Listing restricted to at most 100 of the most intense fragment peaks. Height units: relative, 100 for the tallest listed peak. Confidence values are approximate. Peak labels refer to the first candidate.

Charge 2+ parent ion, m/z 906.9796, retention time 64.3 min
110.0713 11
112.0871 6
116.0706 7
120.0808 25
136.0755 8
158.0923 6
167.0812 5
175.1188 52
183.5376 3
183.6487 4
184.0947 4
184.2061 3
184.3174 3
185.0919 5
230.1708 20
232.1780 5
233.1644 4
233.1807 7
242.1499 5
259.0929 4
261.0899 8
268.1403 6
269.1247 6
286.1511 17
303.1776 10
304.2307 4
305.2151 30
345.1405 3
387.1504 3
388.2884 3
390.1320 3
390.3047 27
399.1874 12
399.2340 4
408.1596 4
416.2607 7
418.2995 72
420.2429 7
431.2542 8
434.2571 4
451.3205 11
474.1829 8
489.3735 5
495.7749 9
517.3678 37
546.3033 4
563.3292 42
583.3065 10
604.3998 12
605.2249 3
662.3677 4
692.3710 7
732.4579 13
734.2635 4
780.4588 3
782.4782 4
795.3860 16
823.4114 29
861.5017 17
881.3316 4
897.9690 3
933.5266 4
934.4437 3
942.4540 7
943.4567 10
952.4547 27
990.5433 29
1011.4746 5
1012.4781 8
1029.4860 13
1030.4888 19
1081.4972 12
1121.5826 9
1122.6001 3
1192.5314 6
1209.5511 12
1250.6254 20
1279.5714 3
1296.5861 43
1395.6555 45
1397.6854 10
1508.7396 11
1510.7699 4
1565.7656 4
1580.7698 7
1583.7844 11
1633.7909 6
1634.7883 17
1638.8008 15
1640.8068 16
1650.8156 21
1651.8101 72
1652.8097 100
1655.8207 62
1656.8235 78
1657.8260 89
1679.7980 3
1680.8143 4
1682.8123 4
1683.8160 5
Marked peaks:
112.0871 → immonium R-NH3
120.0808 → immonium F
158.0923 → y1-NH3
175.1188 → y1
242.1499 → int. IQ
259.0929 → int. EE
261.0899 → int. EM
286.1511 → y2-NH3
303.1776 → y2
305.2151 → tag ion
345.1405 → int. SQE
387.1504 → int. QEE
390.1320 → int. EEM
390.3047 → a1
399.2340 → y3-NH3
408.1596 → int. MEF
416.2607 → y3
418.2995 → b1
474.1829 → int. SQEE
489.3735 → a2
517.3678 → b2
546.3033 → y4-NH3
563.3292 → y4
604.3998 → b3
692.3710 → y5
732.4579 → b4
823.4114 → y6
861.5017 → b5
897.9690 → prec-H2O++
934.4437 → y7-H2O
952.4547 → y7
990.5433 → b6
1081.4972 → y8
1121.5826 → b7
1192.5314 → y9-NH3
1209.5511 → y9
1250.6254 → b8
1279.5714 → y10-NH3
1296.5861 → y10
1395.6555 → y11
1397.6854 → b9
1510.7699 → b10
Peptide call: [TMTpro]-LVSQEEMEFIQR, probability 0.99
PTMs: a TMTpro tag on the N-terminus
Molecular formula: C73[13C]7H130N18[15N]2O25S
Calculated mass: 1811.9412 Da
Error: +1.9 ppm
Bond coverage: 11 of 11
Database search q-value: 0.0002
From protein: Alpha-ketoglutarate dehydrogenase component 4 (KGD4, P82909)
Taxon: Homo sapiens
Precursor neutral mass: 1811.945 Da

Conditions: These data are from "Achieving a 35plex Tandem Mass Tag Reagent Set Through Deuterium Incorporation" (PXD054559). The biological material was derived from Homo sapiens. Experimental condition: material: cells. For digestion, trypsin was used. MS2 fragmentation method: HCD.